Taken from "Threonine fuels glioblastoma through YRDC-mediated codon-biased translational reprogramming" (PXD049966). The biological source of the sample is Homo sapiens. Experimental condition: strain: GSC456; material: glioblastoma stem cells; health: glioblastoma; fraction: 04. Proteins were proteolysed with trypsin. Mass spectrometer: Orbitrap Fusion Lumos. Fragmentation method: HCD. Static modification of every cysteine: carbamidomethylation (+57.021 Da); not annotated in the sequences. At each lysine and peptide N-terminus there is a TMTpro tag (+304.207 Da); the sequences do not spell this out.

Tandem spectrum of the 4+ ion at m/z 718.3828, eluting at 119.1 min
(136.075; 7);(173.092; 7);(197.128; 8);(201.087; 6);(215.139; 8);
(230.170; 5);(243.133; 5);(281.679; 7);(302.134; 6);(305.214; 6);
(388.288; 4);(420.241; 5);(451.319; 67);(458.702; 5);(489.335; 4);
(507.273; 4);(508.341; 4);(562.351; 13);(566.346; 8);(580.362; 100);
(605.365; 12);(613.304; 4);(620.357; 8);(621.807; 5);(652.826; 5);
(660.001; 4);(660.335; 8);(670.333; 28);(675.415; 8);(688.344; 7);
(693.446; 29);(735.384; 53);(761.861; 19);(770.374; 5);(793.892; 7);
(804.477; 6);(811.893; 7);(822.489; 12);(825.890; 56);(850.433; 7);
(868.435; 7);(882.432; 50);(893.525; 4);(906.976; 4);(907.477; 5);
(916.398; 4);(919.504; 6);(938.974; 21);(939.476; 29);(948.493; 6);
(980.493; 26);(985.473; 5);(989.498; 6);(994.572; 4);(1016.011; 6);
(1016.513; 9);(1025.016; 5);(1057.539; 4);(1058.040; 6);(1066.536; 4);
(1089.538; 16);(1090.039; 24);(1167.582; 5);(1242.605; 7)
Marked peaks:
580.362 y2
451.319 y1
825.890 b12^2
735.384 b4
882.432 b13^2
693.446 y3
939.476 b14^2 M+1
980.493 b15-18^2
1090.039 b17^2 M+1
938.974 b14^2
761.861 b11^2
1089.538 b17^2
562.351 y2-18
822.489 y4
1016.513 b16-17^2
197.128 int. LT-18
620.357 b3
215.139 int. LT
688.344 b10^2
173.092 int. TA
281.679 y2-18^2
989.498 b15^2
305.214 cleaved tag
201.087 int. AE
804.477 y4-18
1016.011 b16-18^2
302.134 int. TAE
420.241 b1
243.133 int. EI
1167.582 b8
1025.016 b16^2
652.826 b9^2
507.273 b2
893.525 y5
994.572 y6
1066.536 b7
Suggested sequence: DSLDPSFTHAM(ox)QLLTAEIEK (near certain, 99%)
Mods: oxidation on M11 | Theoretical neutral mass: 2869.5029 Da | Matched intensity: 78% | From protein: KH domain-containing, RNA-binding, signal transduction-associated protein 1 (KHDRBS1, Q07666) | Residues: 112-131 | Species: Homo sapiens | Measured neutral mass: 2869.502 Da